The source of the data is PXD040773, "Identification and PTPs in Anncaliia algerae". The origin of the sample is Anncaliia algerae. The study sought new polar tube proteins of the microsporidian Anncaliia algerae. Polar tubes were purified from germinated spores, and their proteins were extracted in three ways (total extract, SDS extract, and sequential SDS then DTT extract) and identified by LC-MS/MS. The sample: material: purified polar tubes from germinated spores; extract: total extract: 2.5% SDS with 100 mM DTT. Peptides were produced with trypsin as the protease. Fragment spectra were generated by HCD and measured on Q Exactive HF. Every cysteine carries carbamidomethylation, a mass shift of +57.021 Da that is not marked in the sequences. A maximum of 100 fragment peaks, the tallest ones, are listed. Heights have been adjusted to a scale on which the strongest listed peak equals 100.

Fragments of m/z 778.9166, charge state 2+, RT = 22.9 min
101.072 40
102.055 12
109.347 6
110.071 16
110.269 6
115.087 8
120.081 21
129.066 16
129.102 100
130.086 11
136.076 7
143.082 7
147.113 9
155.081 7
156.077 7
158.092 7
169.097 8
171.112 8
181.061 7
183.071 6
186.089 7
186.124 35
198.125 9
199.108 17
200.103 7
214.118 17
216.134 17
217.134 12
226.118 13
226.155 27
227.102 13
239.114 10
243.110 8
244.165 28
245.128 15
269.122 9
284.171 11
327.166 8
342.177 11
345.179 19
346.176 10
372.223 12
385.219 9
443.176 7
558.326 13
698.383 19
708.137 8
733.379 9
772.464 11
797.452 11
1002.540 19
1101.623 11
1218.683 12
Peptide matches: {"NVQNVTETITNVPK": "99%"}
PTMs: none | Elemental formula: C66H113N19O24 | Share of listed intensity explained: 46% | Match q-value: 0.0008 | Source protein: GTP-binding protein YchF (H312_01128, A0A059F3B2) | Location: 231-244 | Organism: Anncaliia algerae | Measured neutral mass: 1555.819 Da | Order taken from the database: N1-V2, T6-E7, T8-I9, T10-V12
Matched peaks: Q immonium (101.072) | E immonium (102.055) | y(1)-18 (129.102) | y(1)-17 (130.086) | y(1) (147.113) | a(2) (186.124) | b(2) (214.118) | y(2)-18 (226.155) | y(2) (244.165) | b(3) (342.177) | y(5) (558.326) | y(7) (772.464) | y(9) (1002.540) | y(10) (1101.623)